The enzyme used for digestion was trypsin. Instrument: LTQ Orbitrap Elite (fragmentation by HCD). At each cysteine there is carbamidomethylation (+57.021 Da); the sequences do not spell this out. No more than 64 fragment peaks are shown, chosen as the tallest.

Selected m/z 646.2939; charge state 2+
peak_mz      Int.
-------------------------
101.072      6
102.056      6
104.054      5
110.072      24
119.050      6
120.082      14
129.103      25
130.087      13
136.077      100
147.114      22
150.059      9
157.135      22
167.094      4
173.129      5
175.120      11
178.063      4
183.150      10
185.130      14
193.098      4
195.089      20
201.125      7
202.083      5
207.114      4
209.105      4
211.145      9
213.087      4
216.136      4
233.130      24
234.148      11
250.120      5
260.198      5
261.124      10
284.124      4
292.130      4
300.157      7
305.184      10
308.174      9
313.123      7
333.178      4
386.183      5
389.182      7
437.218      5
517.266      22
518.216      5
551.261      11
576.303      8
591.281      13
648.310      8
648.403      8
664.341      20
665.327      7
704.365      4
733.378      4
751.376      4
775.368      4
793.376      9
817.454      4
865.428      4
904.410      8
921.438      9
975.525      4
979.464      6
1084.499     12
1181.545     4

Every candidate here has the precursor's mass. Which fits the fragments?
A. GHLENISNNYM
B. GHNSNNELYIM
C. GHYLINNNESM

It's A: GHLENISNNYM.

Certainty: very strong
Assignments: 136.08 imm(Y) | 110.07 imm(H) | 195.09 b2 | 664.34 b6 | 551.26 b5 | 150.06 y1 | 308.17 b3 | 313.12 y2 | 979.46 b9 | 102.06 imm(E) | 104.05 imm(M) | 437.22 b4 | 865.43 b8 | 167.09 a2 | 751.38 b7